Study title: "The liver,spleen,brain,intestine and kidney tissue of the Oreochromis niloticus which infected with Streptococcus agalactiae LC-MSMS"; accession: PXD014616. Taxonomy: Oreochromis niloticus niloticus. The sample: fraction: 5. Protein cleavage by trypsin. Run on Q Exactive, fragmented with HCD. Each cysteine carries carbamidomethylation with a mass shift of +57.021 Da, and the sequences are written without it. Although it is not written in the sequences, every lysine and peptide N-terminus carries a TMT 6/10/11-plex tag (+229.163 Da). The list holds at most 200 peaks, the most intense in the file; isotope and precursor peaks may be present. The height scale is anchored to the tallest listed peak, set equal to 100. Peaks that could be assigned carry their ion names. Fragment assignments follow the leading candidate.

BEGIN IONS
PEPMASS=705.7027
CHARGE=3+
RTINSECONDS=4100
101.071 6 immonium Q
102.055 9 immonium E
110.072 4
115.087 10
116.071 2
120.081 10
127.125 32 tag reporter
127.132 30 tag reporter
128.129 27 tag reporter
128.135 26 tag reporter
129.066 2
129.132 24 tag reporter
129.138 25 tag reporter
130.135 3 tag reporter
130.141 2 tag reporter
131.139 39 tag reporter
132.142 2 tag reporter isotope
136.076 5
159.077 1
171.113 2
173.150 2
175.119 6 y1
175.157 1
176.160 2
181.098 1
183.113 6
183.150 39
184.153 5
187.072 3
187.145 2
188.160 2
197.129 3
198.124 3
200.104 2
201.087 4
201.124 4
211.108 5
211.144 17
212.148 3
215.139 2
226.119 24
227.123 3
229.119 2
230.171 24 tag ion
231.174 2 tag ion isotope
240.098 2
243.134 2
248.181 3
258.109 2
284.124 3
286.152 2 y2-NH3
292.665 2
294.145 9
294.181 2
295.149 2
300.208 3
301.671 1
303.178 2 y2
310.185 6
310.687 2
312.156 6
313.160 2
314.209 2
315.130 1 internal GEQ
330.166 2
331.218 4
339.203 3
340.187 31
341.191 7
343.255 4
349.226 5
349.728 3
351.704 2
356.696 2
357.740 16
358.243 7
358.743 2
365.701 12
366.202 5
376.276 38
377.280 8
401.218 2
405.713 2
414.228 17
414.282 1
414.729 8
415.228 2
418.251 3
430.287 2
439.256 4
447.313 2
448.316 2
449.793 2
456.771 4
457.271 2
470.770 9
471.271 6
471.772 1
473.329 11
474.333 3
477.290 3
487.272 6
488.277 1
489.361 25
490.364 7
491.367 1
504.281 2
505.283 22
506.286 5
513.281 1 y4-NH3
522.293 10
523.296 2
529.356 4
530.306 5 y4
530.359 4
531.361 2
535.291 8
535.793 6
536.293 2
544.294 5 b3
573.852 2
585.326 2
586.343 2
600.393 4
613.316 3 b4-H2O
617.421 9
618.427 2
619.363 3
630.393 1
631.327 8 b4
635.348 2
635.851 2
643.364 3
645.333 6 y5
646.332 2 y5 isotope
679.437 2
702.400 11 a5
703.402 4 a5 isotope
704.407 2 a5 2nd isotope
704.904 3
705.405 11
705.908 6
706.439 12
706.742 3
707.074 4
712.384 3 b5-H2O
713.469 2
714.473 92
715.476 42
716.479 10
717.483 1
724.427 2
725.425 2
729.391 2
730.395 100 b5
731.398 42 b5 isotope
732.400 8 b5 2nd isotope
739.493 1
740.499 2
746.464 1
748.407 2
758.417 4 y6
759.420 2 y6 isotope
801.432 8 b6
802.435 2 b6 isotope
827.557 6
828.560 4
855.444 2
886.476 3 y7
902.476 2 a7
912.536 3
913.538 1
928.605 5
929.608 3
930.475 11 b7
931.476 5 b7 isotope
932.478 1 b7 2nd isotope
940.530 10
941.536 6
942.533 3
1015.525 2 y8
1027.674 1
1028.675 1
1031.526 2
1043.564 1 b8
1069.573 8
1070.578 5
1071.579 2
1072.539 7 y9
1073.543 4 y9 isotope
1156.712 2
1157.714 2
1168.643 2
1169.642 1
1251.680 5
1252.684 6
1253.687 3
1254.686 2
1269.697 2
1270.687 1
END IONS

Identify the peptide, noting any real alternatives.
QADSVAELGEQIDNLQR
ID confidence: 99%

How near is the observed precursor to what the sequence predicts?
+2.6 ppm, based on a calculated m/z of 705.7008.

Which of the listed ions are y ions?
y1, y2, y4, y5, y6, y7, y8 and y9.

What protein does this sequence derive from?
Myosin heavy chain 6 (MYH6, A0A669BSH4), residues 1208 to 1224; number of other genes with the same peptide: 5.